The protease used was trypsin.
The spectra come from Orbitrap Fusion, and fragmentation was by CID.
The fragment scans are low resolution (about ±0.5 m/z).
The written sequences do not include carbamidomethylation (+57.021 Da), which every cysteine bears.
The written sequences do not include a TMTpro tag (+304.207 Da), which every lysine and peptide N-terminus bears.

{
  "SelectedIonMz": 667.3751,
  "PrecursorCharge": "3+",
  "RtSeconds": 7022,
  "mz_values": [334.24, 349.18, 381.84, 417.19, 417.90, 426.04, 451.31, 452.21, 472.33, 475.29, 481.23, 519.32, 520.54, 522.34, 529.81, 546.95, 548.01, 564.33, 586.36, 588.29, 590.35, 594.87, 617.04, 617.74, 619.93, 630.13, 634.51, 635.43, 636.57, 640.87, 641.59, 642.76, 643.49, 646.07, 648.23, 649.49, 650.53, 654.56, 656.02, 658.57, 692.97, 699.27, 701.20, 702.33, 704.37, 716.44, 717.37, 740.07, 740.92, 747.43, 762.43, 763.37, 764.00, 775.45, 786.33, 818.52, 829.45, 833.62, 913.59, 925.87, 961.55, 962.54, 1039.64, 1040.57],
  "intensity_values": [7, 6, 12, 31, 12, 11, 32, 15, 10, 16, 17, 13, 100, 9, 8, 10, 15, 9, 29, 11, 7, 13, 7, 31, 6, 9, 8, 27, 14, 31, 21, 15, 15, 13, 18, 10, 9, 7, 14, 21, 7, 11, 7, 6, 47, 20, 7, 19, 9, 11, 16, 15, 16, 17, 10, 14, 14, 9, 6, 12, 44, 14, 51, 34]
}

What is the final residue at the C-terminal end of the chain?
R = arginine.

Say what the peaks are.
475.29 y4 | 588.29 y5 +I | 716.44 y6 +Q | 829.45 y7 +L | 1039.64 y9 +PI | 520.54 y9²⁺ | 619.93 y11²⁺ +AQ | 519.32 b2 +TI | 762.43 b4 +EN | 833.62 b5 +A | 961.55 b6 +Q | 529.81 b7²⁺ +P | 586.36 b8²⁺ +I | 913.59 b14²⁺ | 717.37 y6 isotope | 962.54 b6 isotope | 1040.57 y9 isotope

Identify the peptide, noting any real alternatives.
1) TIENAQPILQIDNAR, 99%